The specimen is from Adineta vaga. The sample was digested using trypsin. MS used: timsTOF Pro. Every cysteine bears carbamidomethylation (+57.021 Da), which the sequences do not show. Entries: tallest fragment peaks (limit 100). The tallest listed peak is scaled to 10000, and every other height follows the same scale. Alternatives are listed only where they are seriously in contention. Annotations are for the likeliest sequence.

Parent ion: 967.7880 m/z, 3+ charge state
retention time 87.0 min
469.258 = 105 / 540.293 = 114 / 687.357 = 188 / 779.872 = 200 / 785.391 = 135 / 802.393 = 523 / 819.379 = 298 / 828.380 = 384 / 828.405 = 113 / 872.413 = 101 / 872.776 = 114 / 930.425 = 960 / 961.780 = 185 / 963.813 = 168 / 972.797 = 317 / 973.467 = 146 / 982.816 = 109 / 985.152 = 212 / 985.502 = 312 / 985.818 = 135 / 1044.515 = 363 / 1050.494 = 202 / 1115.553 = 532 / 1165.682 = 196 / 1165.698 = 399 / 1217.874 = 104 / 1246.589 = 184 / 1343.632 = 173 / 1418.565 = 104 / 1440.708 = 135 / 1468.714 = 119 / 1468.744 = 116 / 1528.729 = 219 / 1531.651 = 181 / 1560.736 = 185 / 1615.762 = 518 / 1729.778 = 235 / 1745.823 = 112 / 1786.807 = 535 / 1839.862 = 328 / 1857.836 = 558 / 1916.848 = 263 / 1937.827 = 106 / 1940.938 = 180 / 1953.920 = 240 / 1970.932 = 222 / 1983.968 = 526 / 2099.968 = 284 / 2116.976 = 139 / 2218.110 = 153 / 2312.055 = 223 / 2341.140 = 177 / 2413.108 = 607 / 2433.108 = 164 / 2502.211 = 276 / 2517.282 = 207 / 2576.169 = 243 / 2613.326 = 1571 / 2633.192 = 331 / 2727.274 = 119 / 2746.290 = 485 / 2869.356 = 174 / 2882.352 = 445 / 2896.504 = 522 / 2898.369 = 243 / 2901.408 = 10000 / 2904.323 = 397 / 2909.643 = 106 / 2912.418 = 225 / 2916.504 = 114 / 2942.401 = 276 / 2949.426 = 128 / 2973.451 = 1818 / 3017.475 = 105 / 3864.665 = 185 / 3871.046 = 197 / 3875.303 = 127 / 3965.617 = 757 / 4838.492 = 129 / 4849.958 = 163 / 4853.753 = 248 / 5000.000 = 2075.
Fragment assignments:
469.258	y3 +FFR
540.293	y4 +A
687.357	y5 +F
802.393	y6 +D
1044.515	y8 +LE
1115.553	y9 +A
1246.589	y10 +M
779.872	y13^2 +PSQ
1615.762	y14 +G
930.425	y16^2 +ED
1916.848	y17 +G
2116.976	y19 +SI
785.391	b8
872.413	b9 +S
985.502	b10 +I
1343.632	b14
828.380	b17^2 +PSQ
1786.807	b18 +M
1857.836	b19 +A
1970.932	b20 +L
2099.968	b21 +E
1050.494	b21^2
2433.108	b24 +DFA
2727.274	b26 +FF
819.379	b17-H2O^2
1839.862	b19-H2O
1953.920	b20-NH3
961.780	p-H2O^3
Match: YIGSHAGVSIGEDGPSQMALEDFAFFR
P(correct): 50%
Lower-ranked matches: YVGSHAGISIGEDGPSQMALEDFAFFR (prob. 45%)
Precursor neutral mass: 2900.342 Da